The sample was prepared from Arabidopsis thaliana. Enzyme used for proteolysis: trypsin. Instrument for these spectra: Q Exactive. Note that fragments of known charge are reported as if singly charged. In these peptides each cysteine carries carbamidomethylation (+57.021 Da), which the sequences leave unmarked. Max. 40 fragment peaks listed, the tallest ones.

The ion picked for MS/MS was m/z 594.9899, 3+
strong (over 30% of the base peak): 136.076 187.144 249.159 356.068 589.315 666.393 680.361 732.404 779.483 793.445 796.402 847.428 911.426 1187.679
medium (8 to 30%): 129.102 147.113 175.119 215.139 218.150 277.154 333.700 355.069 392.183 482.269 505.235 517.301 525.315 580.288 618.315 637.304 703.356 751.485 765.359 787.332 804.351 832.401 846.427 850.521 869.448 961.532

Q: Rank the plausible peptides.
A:
1. RPEVIAIATENPM[+15.9949]AVR | firm

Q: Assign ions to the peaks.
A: y1 (175.119), y5 (589.315), y6 (703.356), y7 (832.401), b4 (482.269), b6 (666.393), b6^2 (333.700), b7 (779.483), b8 (850.521), y5-CH4SO (525.315), y8-CH4SO (869.448), b15-NH3^2 (796.402), a7 (751.485)

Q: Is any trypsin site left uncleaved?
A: It has none.

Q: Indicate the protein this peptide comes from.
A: Ribonuclease J (RNJ, Q84W56), residues 655 to 670 (shared; other genes: 1).